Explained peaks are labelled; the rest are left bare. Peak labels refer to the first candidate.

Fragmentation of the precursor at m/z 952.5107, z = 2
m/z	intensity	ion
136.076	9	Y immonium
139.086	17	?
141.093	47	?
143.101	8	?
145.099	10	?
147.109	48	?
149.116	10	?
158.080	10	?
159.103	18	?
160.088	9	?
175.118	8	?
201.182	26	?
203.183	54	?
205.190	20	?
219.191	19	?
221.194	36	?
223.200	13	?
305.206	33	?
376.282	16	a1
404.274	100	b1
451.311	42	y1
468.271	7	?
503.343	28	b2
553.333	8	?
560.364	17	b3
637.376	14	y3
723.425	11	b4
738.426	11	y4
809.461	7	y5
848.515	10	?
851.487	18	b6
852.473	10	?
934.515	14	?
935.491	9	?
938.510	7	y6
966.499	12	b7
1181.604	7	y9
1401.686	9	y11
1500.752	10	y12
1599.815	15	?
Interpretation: (+304.21)-VVGYGADEATGEK(+304.21), confident
Calculated mass: 1903.0148 Da
Mass error: -4.2 ppm
Intensity explained: 41%
Backbone bonds with an ion: 10 of 12
Protein's organism: Penaeus vannamei
Neutral mass: 1903.007 Da
Termini: one end was not made by the enzyme

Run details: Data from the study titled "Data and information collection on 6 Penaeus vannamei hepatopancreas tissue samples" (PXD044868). Organism(s): Penaeus vannamei. Experimental condition: material: hepatopancreas; treatment: white spot syndrome virus infection; time: 12 h post infection. Proteins were digested with trypsin. Data were collected on Q Exactive HF.